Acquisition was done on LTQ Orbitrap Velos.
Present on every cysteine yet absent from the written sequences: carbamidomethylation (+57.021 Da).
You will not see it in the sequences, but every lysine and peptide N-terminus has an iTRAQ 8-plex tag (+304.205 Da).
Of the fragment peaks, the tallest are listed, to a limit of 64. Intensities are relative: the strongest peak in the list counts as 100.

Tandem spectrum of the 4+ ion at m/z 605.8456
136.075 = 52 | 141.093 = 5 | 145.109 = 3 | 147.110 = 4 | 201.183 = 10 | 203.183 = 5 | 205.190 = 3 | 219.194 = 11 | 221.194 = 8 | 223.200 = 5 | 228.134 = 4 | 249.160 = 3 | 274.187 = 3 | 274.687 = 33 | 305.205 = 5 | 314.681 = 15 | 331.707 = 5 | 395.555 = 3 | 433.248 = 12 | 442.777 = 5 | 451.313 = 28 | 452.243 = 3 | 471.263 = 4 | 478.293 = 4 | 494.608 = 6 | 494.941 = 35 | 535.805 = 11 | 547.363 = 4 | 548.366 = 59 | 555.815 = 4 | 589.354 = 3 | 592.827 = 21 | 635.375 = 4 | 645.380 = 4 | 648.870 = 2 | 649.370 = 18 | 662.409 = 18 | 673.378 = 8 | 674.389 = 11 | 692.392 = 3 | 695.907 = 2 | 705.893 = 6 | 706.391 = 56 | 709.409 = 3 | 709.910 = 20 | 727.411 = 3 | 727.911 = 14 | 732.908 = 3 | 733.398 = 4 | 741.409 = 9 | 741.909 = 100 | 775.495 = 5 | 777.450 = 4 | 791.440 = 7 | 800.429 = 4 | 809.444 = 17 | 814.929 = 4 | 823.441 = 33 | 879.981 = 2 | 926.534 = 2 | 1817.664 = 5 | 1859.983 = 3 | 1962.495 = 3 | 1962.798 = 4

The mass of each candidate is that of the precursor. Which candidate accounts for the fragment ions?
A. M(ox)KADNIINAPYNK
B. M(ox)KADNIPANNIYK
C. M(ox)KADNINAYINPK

Candidate C. Matching the b and y ions to the spectrum gives 9 for A, 8 for B and 17 for C.

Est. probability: 99%
Interpreted peaks: 741.909 -> b8 2+, 548.366 -> y2, 706.391 -> b7 2+, 136.075 -> immonium Y, 274.687 -> y2 2+, 823.441 -> b9 2+, 451.313 -> y1, 592.827 -> b5 2+, 662.409 -> y3, 649.370 -> b6 2+, 535.805 -> b4 2+, 331.707 -> y3 2+, 775.495 -> y4, 442.777 -> b2 2+, 228.134 -> int(NI), 814.929 -> b9-NH3 2+, 478.293 -> b3 2+, 733.398 -> y10 2+, 645.380 -> y3-NH3, 732.908 -> b8-H2O 2+, 452.243 -> b1, 879.981 -> b10 2+